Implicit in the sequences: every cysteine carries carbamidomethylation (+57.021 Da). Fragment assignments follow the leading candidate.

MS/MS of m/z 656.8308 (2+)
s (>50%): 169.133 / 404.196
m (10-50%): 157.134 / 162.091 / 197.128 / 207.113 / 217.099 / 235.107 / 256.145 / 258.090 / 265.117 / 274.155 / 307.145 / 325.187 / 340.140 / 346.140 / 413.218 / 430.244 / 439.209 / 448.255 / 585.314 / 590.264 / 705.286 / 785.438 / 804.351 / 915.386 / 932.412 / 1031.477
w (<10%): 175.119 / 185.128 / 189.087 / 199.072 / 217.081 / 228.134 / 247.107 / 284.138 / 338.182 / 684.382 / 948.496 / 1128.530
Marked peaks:
157.13 → a2
185.13 → b2
307.15 → y2
325.19 → int PVQ
404.20 → y3
590.26 → y5
705.29 → y6
804.35 → y7
915.39 → y8-NH3
932.41 → y8
1031.48 → y9
1128.53 → y10
Proposed peptide: AIPVQVDGEPCK, confident
Molecular formula: C56H93N15O19S
Precursor error: -1.7 ppm
Share of listed intensity explained: 34%
Cleavages seen: 8 of 11
Source protein: Diacylglycerol kinase zeta (Dgkz, Q80UP3)
Protein positions: 595-606
Taxon: Mus musculus
Measured neutral mass: 1311.647 Da

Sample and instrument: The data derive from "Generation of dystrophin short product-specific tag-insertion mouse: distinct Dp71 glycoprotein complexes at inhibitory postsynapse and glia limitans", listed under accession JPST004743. The sample was obtained from Mus musculus. Proteolytic enzyme: trypsin. Mass spectrometer: Q Exactive. Fragmentation method: HCD.